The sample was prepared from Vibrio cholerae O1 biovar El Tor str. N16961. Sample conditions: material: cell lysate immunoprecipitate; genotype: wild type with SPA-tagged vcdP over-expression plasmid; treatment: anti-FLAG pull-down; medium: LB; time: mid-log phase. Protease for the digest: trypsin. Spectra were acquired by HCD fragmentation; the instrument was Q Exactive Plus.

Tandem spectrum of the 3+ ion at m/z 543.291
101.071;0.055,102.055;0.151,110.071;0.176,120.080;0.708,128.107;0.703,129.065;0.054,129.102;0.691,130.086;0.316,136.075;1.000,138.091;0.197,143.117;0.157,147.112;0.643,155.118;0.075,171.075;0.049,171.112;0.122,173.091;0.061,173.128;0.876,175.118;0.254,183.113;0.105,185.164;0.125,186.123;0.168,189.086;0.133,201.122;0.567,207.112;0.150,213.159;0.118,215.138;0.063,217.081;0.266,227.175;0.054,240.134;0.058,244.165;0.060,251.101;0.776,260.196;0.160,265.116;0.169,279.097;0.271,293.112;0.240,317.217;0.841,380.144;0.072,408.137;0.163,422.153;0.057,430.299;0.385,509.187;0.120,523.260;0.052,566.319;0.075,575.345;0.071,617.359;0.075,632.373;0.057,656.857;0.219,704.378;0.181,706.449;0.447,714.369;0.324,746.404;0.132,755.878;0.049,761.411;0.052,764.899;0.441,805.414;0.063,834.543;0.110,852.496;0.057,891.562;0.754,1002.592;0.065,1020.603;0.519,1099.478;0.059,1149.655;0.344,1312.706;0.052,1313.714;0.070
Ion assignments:
immonium E	102.055
y1-H2O	129.102
y1-NH3	130.086
immonium Y	136.075
internal IG-CO	143.117
y1	147.112
internal IG	171.112
a2	173.128
b2-H2O	183.113
internal GK	186.123
internal TD-CO	189.086
b2	201.122
internal TD	217.081
internal LI	227.175
internal DY-CO	251.101
y2	260.196
internal YE-CO	265.116
internal DY	279.097
internal YE	293.112
y3	317.217
internal TDY	380.144
internal DYE	408.137
internal YEE	422.153
y4	430.299
internal TDYE	509.187
y10-H2O(2+)	566.319
y11(2+)	656.857
y6	706.449
y12(2+)	714.369
y13(2+)	764.899
y7	834.543
y8	891.562
y9-H2O	1002.592
y9	1020.603
y10	1149.655
y11	1312.706
y11 isotope	1313.714
Proposed peptides:
- VTDYEEGKYLIGLK (99%)
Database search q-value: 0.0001; Protein: 3-hydroxyacyl-[acyl-carrier-protein] dehydratase FabZ (fabZ, Q9KPW3); Protein positions: 32-45; Residues the ladder does not order: Y9-L10